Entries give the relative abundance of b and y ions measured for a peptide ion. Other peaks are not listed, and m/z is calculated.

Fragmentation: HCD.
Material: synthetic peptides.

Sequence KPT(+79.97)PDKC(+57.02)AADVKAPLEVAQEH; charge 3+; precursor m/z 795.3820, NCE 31
156.0768|360 y1
226.1550|350 b2
285.1194|120 y2
413.1779|80 y3
461.7351|170 y8^2
484.2150|180 y4
497.2536|90 y9^2
525.2279|60 b9^2
561.3011|140 y10^2
582.7414|190 b10^2
583.2834|160 y5
610.8353|200 y11^2
619.2487|90 b5
632.2756|170 b11^2
696.3231|150 b12^2
712.3260|140 y6
731.8416|480 b13^2
739.3859|50 y14^2
780.3680|40 b14^2
825.4101|80 y7
883.4487|80 y16^2
901.4313|70 b16^2
922.4629|1000 y8
986.4841|50 b18^2
989.4886|310 y18^2
993.5000|480 y9
1050.5134|50 b19^2
1115.0347|90 b20^2
1121.5950|160 y10
1164.4755|130 b10
1263.5439|100 b11

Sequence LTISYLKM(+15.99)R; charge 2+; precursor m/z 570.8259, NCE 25
175.1190|110 y1
215.1390|430 b2
322.1544|90 y2
328.2231|30 b3
363.7020|30 y5^2
407.2180|230 y6^2
415.2551|90 b4
450.2493|170 y3
463.7600|1000 y7^2
514.2839|590 y8^2
563.3334|280 y4
578.3184|50 b5
691.4025|30 b6
726.3967|280 y5
813.4287|760 y6
819.4974|20 b7
926.5128|420 y7
1027.5604|50 y8

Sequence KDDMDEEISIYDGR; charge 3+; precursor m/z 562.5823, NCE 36
175.1190|370 y1
232.1404|980 y2
244.1292|110 b2
312.1610|30 y5^2
347.1674|180 y3
359.1561|90 b3
490.1966|40 b4
510.2307|950 y4
605.2236|230 b5
623.3148|370 y5
710.3468|1000 y6
734.2662|200 b6
823.4308|140 y7
863.3087|410 b7

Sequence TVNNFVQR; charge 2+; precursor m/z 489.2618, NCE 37
175.1190|240 y1
201.1234|220 b2
303.1775|180 y2
315.1663|30 b3
402.2459|270 y3
549.3143|210 y4
663.3573|210 y5
777.4002|1000 y6
876.4686|30 y7

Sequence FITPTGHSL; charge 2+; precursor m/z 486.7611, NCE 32
110.0706|80 imm(H)
132.1019|60 y1
219.1339|70 y2
261.1598|680 b2
306.1610|360 y6^2
356.1928|300 y3
356.6848|130 y7^2
362.2074|150 b3
413.2143|190 y4
421.2138|20 b8^2
514.2620|220 y5
611.3148|910 y6
712.3624|1000 y7
825.4465|50 y8

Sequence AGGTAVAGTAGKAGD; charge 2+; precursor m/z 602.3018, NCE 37
129.0659|212 b2
134.0448|76 y1
186.0873|242 b3
191.0663|91 y2
262.1034|76 y3
287.1350|712 b4
358.1721|909 b5
390.1983|439 y4
447.2198|727 y5
457.2405|212 b6
518.2569|424 y6
528.2776|61 b7
619.3046|182 y7
676.3260|727 y8
686.3468|15 b9
747.3632|1000 y9
846.4316|333 y10
917.4687|167 y11
1018.5164|15 y12

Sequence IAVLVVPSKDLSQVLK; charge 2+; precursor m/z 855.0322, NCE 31
147.1128|70 y1
185.1284|330 b2
260.1969|110 y2
284.1969|810 b3
359.2653|40 y3
397.2809|570 b4
487.3239|40 y4
496.3493|490 b5
557.8270|180 y10^2
574.3559|70 y5
595.4178|90 b6
607.3611|100 y11^2
656.8954|20 y12^2
687.4399|80 y6
713.4374|70 y13^2
762.9716|70 y14^2
798.4902|30 y15^2
802.4669|60 y7
930.5618|30 y8
1017.5939|50 y9
1022.6245|20 b10
1114.6466|1000 y10
1213.7151|310 y11
1312.7834|170 y12
1350.7991|10 b13
1425.8676|60 y13
1449.8676|10 b14